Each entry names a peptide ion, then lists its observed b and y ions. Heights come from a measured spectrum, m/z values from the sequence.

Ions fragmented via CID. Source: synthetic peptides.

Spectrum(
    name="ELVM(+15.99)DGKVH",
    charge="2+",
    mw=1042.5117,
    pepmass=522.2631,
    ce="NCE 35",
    mz_values=[156.077, 243.134, 255.145, 342.202, 351.666, 383.240, 401.200, 440.262, 457.742, 489.238, 555.289, 604.265, 702.324, 789.381, 801.392, 888.450],
    intensity_values=[19, 24, 14, 14, 29, 5, 100, 33, 43, 19, 48, 10, 71, 10, 38, 48],
    ann=["y1", "b2", "y2", "b3", "y6++", "y3", "y7++", "y4", "y8++", "b4", "y5", "b5", "y6", "b7", "y7", "b8"]
)

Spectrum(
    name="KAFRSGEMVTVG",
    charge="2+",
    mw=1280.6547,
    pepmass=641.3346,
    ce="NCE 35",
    mz_values=[276.155, 454.226, 503.761, 506.264, 554.284, 577.287, 590.341, 603.819, 776.405, 907.445, 1006.514, 1082.530, 1107.562, 1153.567],
    intensity_values=[3, 3, 24, 1, 58, 1, 19, 100, 4, 5, 19, 2, 4, 6],
    ann=["y3", "b8++", "b9++", "y5", "b10++", "y11++", "b5", "b11++", "b7", "b8", "b9", "y10", "b10", "y11"]
)

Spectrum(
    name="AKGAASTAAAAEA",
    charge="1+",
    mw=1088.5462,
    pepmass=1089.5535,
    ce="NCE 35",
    mz_values=[399.235, 486.267, 587.315, 658.352, 729.389, 800.426, 871.463, 1000.506, 1018.516],
    intensity_values=[3, 1, 6, 14, 22, 45, 66, 100, 4],
    ann=["b5", "b6", "b7", "b8", "b9", "b10", "b11", "b12", "y12"]
)

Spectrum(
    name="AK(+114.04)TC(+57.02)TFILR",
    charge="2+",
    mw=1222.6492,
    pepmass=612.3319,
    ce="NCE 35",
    mz_values=[175.119, 288.203, 314.182, 401.287, 412.192, 415.230, 525.276, 548.355, 575.261, 576.813, 649.403, 676.308, 809.434, 823.377, 910.482, 936.461, 1049.545],
    intensity_values=[2, 12, 27, 10, 2, 11, 2, 9, 10, 14, 11, 4, 26, 8, 100, 9, 10],
    ann=["y1", "y2", "b2", "y3", "b6++", "b3", "b8++", "y4", "b4", "y8++", "y5", "b5", "y6", "b6", "y7", "b7", "b8"]
)